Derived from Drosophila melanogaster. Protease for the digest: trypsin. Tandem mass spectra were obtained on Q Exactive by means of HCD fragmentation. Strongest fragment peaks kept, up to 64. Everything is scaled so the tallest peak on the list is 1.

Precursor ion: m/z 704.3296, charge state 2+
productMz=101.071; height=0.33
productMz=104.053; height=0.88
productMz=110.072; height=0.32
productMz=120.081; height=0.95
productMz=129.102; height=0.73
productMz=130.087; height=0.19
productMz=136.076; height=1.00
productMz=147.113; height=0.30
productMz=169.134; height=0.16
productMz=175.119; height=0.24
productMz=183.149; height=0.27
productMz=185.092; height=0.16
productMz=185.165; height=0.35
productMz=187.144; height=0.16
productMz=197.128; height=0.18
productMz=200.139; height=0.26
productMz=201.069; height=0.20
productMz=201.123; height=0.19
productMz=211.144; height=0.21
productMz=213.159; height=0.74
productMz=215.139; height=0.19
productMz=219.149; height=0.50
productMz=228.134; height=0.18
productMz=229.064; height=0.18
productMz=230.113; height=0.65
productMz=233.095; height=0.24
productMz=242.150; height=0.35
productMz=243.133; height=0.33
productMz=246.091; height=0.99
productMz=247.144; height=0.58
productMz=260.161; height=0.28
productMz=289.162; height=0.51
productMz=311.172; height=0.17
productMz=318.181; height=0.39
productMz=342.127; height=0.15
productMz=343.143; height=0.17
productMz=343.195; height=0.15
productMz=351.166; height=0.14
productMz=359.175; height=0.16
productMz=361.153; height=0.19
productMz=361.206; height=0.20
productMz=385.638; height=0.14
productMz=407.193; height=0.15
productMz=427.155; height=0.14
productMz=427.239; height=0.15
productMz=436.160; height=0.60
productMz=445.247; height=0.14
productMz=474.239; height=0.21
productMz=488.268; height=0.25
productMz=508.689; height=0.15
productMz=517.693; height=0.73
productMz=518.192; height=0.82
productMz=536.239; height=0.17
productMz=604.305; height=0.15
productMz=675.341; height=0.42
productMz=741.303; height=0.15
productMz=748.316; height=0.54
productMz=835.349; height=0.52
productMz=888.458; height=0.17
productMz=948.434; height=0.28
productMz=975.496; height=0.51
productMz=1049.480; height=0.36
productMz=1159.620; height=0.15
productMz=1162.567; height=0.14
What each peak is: 147.113 y1 +K | 407.193 y3 +ME | 536.239 y4 +E | 748.316 y6 +PD | 835.349 y7 +S | 948.434 y8 +L | 1049.480 y9 +T | 1162.567 y10 +L | 246.091 b2 +MN | 359.175 b3 +L | 129.102 y1-H2O | 130.087 y1-NH3 | 229.064 b2-NH3 | 342.127 internal-PDE | 104.053 M immonium
Peptide: MNLTLSPDEMEK
Match confidence: 99%
Chemical formula: C58H98N14O22S2 | Precursor mass error: +1.8 ppm | Backbone bonds with an ion: 8 of 11 | Neutral mass: 1406.645 Da | Order not fixed by the main ion series: M1-N2, P7-D8, M10-E11